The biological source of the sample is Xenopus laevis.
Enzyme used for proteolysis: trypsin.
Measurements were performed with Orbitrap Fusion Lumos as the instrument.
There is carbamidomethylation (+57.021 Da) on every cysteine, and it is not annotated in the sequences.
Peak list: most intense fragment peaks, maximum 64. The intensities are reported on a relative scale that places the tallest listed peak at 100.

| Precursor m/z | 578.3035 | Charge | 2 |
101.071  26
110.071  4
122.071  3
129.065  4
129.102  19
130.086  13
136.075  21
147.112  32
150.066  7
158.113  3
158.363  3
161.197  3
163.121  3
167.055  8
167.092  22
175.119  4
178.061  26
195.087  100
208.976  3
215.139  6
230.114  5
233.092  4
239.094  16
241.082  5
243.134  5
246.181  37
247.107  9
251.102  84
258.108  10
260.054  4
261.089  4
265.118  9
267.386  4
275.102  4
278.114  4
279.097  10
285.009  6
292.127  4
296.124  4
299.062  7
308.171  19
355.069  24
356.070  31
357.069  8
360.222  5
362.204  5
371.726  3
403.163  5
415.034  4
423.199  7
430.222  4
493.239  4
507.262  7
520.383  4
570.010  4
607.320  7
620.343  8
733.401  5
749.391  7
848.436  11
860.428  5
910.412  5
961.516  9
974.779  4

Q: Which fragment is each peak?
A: 110.07 (H immonium) | 129.10 (y1-H2O) | 130.09 (y1-NH3) | 147.11 (y1) | 167.09 (a2) | 195.09 (b2) | 246.18 (y2) | 308.17 (b3) | 423.20 (b4) | 430.22 (y4-H2O) | 607.32 (b6) | 733.40 (y7) | 848.44 (y8) | 910.41 (b9) | 961.52 (y9)

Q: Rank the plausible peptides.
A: GHLDALTSDVK
Certainty: 99%

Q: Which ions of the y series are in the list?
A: y1, y2, y7, y8 and y9.

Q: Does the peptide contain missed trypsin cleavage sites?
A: None were missed.

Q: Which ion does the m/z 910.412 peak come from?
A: m/z 910.412 is identified as b9, representing the first 9 residues (GHLDALTSD), charge 1+.